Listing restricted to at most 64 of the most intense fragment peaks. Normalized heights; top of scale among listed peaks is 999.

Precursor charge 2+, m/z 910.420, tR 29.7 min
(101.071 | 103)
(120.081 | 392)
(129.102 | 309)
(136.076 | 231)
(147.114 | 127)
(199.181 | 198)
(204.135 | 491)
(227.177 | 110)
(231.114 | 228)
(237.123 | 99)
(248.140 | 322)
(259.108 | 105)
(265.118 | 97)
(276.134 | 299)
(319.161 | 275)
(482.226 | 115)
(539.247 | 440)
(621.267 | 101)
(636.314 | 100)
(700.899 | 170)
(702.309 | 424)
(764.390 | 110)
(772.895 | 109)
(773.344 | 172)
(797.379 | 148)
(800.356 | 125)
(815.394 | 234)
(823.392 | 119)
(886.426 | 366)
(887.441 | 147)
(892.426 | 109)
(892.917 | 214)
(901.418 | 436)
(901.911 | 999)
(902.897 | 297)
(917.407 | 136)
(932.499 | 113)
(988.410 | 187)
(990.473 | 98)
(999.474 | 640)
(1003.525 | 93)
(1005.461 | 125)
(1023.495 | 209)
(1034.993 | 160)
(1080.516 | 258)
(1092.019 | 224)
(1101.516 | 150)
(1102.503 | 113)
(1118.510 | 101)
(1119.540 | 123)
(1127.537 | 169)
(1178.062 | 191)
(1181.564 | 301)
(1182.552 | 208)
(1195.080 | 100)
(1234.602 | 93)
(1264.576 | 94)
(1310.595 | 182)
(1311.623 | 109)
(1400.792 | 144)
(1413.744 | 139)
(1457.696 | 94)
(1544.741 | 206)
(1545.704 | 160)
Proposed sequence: QFSFETGHALYGYDGK (firm, 99%)
Modifications: none | Theoretical neutral mass: 1818.8213 Da | Organism: Cellulophaga lytica | Order not fixed by the main ion series: Q1-F2
Marked peaks: 101.071 (a1); 120.081 (F immonium); 129.102 (y1-18); 136.076 (Y immonium); 147.114 (y1); 204.135 (y2); 248.140 (a2); 259.108 (b2-17); 276.134 (b2); 319.161 (y3); 482.226 (y4); 539.247 (y5); 621.267 (b5-18); 702.309 (y6); 797.379 (y7-18); 800.356 (b14-17^2+); 815.394 (y7); 886.426 (y8); 901.418 (prec-18^2+); 901.911 (prec-17^2+); 988.410 (b9-17); 1005.461 (b9); 1023.495 (y9); 1080.516 (y10); 1101.516 (b10-17); 1118.510 (b10); 1181.564 (y11); 1264.576 (b11-17); 1310.595 (y12); 1457.696 (y13)

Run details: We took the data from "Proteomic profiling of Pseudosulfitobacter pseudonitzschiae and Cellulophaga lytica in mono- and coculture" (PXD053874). The study covers Cellulophaga lytica and Pseudosulfitobacter pseudonitzschiae. Recorded for this sample: material: cells from agar colonies; medium: RMAR agar (1.2% agar). Protein digestion was performed with trypsin. MS2 spectra: HCD, acquired on Orbitrap Exploris 480.